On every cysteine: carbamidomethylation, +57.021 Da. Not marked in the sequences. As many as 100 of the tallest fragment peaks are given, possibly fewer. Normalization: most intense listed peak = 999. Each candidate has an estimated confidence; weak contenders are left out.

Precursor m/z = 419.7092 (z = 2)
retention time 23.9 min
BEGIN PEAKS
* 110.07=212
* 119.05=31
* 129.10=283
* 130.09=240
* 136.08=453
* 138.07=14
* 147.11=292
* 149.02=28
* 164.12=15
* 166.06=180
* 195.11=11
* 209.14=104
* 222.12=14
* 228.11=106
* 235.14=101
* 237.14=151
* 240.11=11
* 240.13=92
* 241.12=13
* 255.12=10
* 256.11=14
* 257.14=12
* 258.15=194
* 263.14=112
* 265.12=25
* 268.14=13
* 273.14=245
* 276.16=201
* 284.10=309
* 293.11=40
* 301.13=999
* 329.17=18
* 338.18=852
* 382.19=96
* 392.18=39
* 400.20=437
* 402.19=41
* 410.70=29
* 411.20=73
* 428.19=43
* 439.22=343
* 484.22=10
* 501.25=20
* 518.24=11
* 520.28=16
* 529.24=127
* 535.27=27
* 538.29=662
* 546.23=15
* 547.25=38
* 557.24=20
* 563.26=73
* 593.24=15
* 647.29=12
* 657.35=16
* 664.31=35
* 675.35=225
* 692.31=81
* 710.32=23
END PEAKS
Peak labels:
* 301.13 = b2
* 338.18 = y5++
* 538.29 = y4
* 136.08 = immonium Y
* 400.20 = b3
* 439.22 = y3
* 147.11 = y1
* 129.10 = y1-H2O
* 273.14 = a2
* 130.09 = y1-NH3
* 675.35 = y5
* 110.07 = immonium H
* 276.16 = y2
* 258.15 = y2-H2O
* 237.14 = int(HV)
* 529.24 = int(HVYE)
* 263.14 = int(VY)
* 209.14 = int(HV-CO)
* 235.14 = int(VY-CO)
* 382.19 = b3-H2O
* 692.31 = b5
* 411.20 = precursor-NH3++
* 563.26 = b4
* 293.11 = int(YE)
* 392.18 = int(VYE)
* 664.31 = a5
* 410.70 = precursor-H2O++
* 535.27 = a4
* 265.12 = int(YE-CO)
* 329.17 = y5-H2O++
* 520.28 = y4-H2O
Possible identities:
- YHVYEK: confident, 99%
PTMs: none | Elemental formula: C40H55N9O11 | Explained intensity: 86% | Protein match: Villin-like protein (VILL, O15195) | Measured neutral mass: 837.404 Da | Residues the ladder does not order: none

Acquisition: The biological source of the sample is Homo sapiens. Fragmentation was done with HCD.